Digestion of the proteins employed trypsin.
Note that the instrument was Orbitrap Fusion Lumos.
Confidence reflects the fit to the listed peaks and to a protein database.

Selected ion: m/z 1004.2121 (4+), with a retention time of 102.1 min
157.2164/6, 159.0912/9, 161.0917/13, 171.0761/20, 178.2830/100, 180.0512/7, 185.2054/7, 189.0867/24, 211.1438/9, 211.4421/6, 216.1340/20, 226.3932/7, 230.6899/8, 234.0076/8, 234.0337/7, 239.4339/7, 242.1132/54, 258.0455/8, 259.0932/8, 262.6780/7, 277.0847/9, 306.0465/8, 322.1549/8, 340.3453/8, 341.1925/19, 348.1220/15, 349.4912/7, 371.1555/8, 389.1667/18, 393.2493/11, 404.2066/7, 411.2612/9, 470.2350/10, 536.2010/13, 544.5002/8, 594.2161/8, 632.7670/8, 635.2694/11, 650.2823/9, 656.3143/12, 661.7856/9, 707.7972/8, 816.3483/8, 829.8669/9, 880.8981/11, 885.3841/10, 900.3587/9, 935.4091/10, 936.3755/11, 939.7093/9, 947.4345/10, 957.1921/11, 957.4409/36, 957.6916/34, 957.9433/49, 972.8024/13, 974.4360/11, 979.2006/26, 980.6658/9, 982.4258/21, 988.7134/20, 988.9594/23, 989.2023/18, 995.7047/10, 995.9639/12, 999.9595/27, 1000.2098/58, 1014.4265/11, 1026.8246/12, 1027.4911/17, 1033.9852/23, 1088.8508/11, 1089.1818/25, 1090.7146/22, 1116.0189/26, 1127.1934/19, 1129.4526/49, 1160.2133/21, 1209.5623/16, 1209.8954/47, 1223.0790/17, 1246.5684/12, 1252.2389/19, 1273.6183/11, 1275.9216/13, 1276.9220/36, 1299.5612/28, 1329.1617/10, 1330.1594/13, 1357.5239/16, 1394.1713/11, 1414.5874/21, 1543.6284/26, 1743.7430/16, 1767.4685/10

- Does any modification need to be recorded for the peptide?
  Yes. On the peptide: oxidation on M5.

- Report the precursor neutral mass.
  4012.819 Da, i.e. (m/z − 1.00728) × 4.

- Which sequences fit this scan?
  TSAEM(ox)VDWYEELVSKYPIISIEDGLDENDWEGHK
Conf.: confident, 99%
Alternative assignments: none

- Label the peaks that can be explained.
  precursor-17(4+) M+1 at 1000.2098 | b(3)-18 at 242.1132 | y(9) at 1129.4526 | y(32)(4+) M+3 at 957.9433 | y(32)(4+) M+1 at 957.4409 | y(32)(4+) M+2 at 957.6916 | y(11) at 1299.5612 | precursor-17(4+) at 999.9595 | y(13) at 1543.6284 | y(27)(3+) M+1 at 1089.1818 | b(2) at 189.0867 | y(18)(2+) at 1033.9852 | y(29)(3+) at 1160.2133 | y(12) at 1414.5874 | b(2)-18 at 171.0761 | y(3) at 341.1925 | y(31)(3+) at 1252.2389 | y(28)(3+) at 1127.1934 | b(4) at 389.1667 | y(21)(2+) at 1223.0790 | b(11) at 1357.5239 | y(15) at 1743.7430 | AEM(ox) internal at 348.1220 | a(2) at 161.0917 | b(5) at 536.2010 | y(32)(3+) at 1275.9216 | y(5) at 656.3143 | y(26)(3+) at 1026.8246 | b(8) at 936.3755 | b(16)(2+) at 974.4360 | y(8) at 1014.4265 | y(32)(4+) at 957.1921 | b(6) at 635.2694 | y(27)(3+) at 1088.8508 | y(23)(2+) at 1329.1617 | y(7) at 885.3841 | y(4) at 470.2350 | PIIS internal at 411.2612 | y(11)(2+) at 650.2823 | Imm-W at 159.0912 | y(12)(2+) at 707.7972 | b(4)-18 at 371.1555 | DWYE internal at 594.2161